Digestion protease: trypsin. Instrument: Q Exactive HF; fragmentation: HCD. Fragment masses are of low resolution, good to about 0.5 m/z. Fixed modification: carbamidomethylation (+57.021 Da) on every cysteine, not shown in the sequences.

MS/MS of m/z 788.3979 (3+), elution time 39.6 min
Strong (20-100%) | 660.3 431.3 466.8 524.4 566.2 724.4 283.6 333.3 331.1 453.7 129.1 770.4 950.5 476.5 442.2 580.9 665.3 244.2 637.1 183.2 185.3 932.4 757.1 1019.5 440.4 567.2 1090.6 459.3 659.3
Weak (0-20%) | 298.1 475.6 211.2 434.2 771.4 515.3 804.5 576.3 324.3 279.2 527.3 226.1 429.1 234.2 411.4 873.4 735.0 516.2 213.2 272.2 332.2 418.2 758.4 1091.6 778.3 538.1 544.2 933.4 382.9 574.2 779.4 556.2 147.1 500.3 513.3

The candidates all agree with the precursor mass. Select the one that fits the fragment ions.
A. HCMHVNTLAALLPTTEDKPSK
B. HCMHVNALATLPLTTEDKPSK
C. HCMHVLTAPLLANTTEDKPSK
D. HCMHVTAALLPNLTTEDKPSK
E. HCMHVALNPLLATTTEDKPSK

C, namely HCMHVLTAPLLANTTEDKPSK. Matching the b and y ions to the spectrum gives 14 for A, 14 for B, 22 for C, 13 for D and 13 for E.

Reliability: almost certain
Ions assigned: 129.1 is y_1-H2O+; 147.1 is y_1+; 234.2 is y_2+; 283.6 is b_4++; 298.1 is b_2+; 331.1 is y_3+; 333.3 is b_5++; 429.1 is b_3+; 440.4 is b_7++; 442.2 is y_4-NH3+; 459.3 is y_4+; 524.4 is b_9++; 566.2 is b_4+; 567.2 is b_4+ isotope; 574.2 is y_5+; 580.9 is b_10++; 659.3 is y_12++; 665.3 is b_5+; 778.3 is b_6+; 804.5 is y_7+; 932.4 is b_8-H2O+; 933.4 is b_8-H2O+ isotope; 950.5 is b_8+; 1019.5 is y_9+; 1090.6 is y_10+; 1091.6 is y_10+ isotope